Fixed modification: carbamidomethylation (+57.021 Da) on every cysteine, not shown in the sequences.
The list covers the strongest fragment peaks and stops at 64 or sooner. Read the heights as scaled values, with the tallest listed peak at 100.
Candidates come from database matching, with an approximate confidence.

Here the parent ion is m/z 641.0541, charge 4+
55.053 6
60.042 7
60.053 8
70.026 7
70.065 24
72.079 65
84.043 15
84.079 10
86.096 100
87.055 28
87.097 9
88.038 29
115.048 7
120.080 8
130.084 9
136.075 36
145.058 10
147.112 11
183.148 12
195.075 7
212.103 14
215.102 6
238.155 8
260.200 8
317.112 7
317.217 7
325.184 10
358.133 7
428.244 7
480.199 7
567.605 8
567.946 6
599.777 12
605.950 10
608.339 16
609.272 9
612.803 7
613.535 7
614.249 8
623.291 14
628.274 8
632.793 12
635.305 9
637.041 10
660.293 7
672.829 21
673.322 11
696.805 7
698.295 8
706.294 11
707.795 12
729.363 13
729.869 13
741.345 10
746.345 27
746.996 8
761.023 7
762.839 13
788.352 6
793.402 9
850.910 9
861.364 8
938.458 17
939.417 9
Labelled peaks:
  147.112 y(1)
  260.200 y(2)
  317.217 y(3)
  608.339 y(5)
  623.291 y(11)^2+
  672.829 y(12)^2+
  729.363 y(13)^2+
  793.402 y(14)^2+
  850.910 y(15)^2+
  212.103 b(2)
  325.184 b(3)
  660.293 b(6)
  861.364 b(8)
  130.084 y(1)-17
  428.244 y(4)-17
  480.199 y(8)-17^2+
  195.075 b(2)-17
  87.055 a(1)
  358.133 int NDQ
  70.065 imm P
  72.079 imm V
  84.043 imm Q-17
  84.079 imm K-17
  86.096 imm L/I
  88.038 imm D
  136.075 imm Y
  87.097 imm L/I 13C
  729.869 y(13)^2+ 13C
Candidate: NPIGDYSNDQLVGLVDSQYQGLK plus a calcium ion in place of two protons (+37.947 Da), site not determined, 0.90
Precursor neutral mass: 2560.187 Da

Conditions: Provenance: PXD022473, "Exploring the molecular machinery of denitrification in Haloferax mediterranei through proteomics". In terms of species, the sample is from Haloferax mediterranei ATCC 33500. The digestion used trypsin. Fragmentation was carried out by CID.